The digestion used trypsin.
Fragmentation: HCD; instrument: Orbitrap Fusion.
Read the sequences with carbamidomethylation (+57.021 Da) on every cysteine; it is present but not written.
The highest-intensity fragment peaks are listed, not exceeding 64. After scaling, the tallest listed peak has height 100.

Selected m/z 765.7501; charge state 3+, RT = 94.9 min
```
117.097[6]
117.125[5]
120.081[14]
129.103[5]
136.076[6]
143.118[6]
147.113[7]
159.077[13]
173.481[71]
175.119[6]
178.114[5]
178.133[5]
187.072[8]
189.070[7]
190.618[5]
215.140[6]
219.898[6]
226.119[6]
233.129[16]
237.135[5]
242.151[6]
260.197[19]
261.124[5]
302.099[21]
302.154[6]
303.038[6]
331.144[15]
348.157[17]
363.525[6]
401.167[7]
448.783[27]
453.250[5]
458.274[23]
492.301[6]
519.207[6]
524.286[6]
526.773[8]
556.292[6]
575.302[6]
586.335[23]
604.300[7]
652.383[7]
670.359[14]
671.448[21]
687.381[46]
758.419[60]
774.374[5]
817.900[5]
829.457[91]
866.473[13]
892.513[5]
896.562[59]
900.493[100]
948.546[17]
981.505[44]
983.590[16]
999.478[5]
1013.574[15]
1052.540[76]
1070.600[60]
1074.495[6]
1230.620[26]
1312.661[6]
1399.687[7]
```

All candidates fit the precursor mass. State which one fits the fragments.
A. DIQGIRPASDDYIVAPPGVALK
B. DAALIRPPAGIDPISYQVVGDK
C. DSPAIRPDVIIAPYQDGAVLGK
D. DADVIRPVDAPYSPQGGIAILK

DADVIRPVDAPYSPQGGIAILK, listed as D. Matching b and y ions: 3 for A, 2 for B, 2 for C and 18 for D.

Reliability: 99%
What each peak is:
129.10,y1-H2O
136.08,imm Y
147.11,y1
159.08,a2
187.07,b2
242.15,internal GIA
260.20,y2
302.10,b3
348.16,internal PYS
401.17,b4
448.78,y9 2+
453.25,internal PQGGI
492.30,y10 2+
524.29,internal PQGGIA
526.77,b10 2+
575.30,b11 2+
670.36,b6
671.45,y7
866.47,b8
896.56,y9
981.51,b9
983.59,y10
1052.54,b10
1312.66,b12
1399.69,b13